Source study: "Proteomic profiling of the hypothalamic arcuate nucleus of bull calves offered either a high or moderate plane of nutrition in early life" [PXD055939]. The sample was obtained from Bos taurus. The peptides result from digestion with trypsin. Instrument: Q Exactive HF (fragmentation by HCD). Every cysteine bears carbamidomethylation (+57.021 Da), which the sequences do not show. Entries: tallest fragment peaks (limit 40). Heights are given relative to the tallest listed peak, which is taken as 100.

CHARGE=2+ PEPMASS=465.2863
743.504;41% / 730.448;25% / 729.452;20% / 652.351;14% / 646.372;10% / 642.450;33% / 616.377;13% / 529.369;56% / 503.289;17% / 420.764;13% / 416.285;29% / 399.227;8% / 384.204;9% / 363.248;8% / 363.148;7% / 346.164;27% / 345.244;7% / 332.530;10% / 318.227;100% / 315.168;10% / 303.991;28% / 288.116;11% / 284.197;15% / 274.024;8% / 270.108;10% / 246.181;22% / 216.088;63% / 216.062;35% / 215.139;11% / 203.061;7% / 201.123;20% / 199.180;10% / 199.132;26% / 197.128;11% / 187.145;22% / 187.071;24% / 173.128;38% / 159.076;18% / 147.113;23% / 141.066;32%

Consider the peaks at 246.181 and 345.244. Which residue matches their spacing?
It works out to 99.063, which fits valine (V) (residue mass 99.068).

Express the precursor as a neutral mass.
It is 928.558 Da, since (m/z − 1.00728) × 2 gives that value.

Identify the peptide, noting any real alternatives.
ADTLLAVVK
Est. probability: 99%

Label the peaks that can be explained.
mz,ion
147.11,y1+
159.08,a2+
187.07,b2+
246.18,y2+
270.11,b3-H2O+
284.20,internal-LAV
288.12,b3+
345.24,y3+
363.25,y7-H2O++
416.29,y4+
420.76,y8-H2O++
529.37,y5+
642.45,y6+
743.50,y7+

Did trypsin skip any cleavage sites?
There are none.